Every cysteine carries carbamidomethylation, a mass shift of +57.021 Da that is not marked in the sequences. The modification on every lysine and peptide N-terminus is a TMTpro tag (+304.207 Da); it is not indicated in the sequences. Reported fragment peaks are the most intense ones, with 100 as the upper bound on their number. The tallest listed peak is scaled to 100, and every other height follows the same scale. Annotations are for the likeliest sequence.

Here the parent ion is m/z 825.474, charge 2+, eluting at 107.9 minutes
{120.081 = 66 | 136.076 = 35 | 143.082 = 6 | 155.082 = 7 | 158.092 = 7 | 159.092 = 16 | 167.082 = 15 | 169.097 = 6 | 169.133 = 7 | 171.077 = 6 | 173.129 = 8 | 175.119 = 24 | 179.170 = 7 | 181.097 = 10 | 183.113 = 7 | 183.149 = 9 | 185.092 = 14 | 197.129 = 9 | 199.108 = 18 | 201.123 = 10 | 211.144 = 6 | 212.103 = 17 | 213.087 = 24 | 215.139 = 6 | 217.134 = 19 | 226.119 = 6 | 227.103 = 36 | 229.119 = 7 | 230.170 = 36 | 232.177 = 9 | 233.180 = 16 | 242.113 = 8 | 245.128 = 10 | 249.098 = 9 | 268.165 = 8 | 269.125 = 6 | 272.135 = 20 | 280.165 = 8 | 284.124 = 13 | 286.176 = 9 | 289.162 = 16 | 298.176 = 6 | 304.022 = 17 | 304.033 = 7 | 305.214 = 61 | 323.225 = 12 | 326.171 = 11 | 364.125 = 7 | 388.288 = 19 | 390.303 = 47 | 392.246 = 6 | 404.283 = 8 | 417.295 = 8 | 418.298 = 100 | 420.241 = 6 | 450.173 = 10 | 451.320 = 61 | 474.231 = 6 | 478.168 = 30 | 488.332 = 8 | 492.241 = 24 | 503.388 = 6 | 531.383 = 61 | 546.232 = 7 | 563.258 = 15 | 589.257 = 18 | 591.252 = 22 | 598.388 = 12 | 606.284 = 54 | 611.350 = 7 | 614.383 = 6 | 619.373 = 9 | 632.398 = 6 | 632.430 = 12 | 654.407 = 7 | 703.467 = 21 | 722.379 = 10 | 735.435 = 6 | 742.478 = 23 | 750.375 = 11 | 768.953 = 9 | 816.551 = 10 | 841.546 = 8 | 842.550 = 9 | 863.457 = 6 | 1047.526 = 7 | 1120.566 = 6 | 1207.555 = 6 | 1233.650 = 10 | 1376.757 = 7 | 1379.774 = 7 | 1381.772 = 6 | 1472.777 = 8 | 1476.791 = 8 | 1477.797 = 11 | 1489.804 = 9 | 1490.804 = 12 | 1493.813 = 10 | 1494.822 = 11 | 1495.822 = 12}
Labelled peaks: 289.162 y2+ +RN, 606.284 y5+ +STE, 418.298 b1+ +L, 531.383 b2+ +L, 632.430 b3+ +T, 703.467 b4+ +A, 816.551 b5+ +I, 272.135 y2-NH3+, 589.257 y5-NH3+, 390.303 a1+, 503.388 a2+, 268.165 internal-LTA-H2O, 286.176 internal-LTA, 474.231 internal-STER, 305.214 intact tag
Proposed sequence: LLTAILDSTERN (confident)
PTMs: only the fixed ones | Molecular formula: C65[13C]7H125N17[15N]2O24 | Calculated mass: 1648.9320 Da | Cleavages seen: 7 of 11 | Taxon: Rattus norvegicus | Stretches of unproven order: L6-D7, S8-E10, R11-N12

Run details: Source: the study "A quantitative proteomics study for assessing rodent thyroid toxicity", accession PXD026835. The sample is from Rattus norvegicus. Recorded for this sample: strain: Wistar (RjHan:WI), male; material: liver; fraction: 2. The enzyme used for digestion was trypsin. Recorded with HCD fragmentation (instrument: Q Exactive HF).